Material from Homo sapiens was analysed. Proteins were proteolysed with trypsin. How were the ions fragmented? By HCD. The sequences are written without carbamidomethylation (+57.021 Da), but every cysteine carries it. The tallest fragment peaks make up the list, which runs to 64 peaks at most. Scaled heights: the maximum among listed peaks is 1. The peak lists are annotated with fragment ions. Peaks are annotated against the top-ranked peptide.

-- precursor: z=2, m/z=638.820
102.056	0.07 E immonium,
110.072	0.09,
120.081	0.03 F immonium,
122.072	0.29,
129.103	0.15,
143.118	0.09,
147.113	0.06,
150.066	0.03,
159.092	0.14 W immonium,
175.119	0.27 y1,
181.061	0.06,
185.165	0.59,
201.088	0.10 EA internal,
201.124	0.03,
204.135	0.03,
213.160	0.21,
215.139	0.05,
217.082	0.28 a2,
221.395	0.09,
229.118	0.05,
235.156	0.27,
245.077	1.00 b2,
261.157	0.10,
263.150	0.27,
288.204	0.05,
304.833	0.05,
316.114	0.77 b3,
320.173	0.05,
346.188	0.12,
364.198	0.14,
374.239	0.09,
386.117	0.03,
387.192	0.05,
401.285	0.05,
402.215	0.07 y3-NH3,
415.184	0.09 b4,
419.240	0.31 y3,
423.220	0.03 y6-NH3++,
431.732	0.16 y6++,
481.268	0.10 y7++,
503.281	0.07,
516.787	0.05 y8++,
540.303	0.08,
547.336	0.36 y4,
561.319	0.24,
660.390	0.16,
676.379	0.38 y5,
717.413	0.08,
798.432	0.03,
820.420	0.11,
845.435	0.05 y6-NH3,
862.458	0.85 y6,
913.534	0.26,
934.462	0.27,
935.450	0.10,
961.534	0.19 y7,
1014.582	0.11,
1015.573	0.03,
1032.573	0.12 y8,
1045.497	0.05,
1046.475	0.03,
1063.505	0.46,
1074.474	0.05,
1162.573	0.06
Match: DEAVWEKPFR [99%]
Molecular formula: C59H85N15O17
Matched intensity: 51%
Species: Homo sapiens
Order not shown by the fragments: D1-E2, P8-F9